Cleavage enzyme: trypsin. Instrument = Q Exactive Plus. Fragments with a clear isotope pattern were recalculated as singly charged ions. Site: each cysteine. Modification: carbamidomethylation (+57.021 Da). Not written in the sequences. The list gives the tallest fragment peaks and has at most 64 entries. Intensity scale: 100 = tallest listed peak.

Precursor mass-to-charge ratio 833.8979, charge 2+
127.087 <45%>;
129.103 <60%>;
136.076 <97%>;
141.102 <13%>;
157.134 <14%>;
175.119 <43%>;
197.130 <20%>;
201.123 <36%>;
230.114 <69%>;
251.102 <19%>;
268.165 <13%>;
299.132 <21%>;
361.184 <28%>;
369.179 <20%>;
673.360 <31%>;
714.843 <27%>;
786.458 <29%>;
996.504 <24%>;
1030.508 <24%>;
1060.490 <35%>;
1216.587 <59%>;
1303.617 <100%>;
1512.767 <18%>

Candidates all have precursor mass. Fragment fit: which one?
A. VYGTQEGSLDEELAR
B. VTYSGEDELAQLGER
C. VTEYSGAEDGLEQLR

Best fit: B
Looking at matched b and y ions, we get 1 for A, 8 for B and 3 for C.

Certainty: near certain
What each peak is:
- imm(Y), 136.076
- y1, 175.119
- b2, 201.123
- int(YS), 251.102
- y3, 361.184
- y6, 673.360
- y7, 786.458
- y9, 1030.508
- y11, 1216.587
- y12, 1303.617